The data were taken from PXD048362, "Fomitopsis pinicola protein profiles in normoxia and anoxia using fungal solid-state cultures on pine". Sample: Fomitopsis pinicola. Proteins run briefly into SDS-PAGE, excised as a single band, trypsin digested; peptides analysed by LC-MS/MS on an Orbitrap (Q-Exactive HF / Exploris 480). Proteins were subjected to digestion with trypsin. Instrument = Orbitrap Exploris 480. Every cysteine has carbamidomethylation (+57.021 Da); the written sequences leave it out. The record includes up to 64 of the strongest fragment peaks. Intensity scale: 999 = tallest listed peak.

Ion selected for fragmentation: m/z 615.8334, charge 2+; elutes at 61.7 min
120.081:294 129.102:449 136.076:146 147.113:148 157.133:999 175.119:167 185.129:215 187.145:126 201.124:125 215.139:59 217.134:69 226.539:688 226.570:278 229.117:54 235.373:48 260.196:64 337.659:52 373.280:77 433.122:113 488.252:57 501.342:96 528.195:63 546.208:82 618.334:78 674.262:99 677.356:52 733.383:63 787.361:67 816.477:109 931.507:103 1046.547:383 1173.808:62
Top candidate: ALDDSDIQILK, 0.99
Modifications: none
Precursor mass error: +1.6 ppm
Protein match: 26S proteasome regulatory subunit 7 homolog (FOMPIDRAFT_1039237, S8G6Y1)
Order not fixed by the main ion series: A1-L2, S5-I7
Peak annotations:
| m/z | ion |
|---|---|
| 129.10 | y1-H2O |
| 147.11 | y1 |
| 157.13 | a2 |
| 185.13 | b2 |
| 260.20 | y2 |
| 373.28 | y3 |
| 433.12 | int(DDSD) |
| 501.34 | y4 |
| 816.48 | y7 |
| 931.51 | y8 |
| 1046.55 | y9 |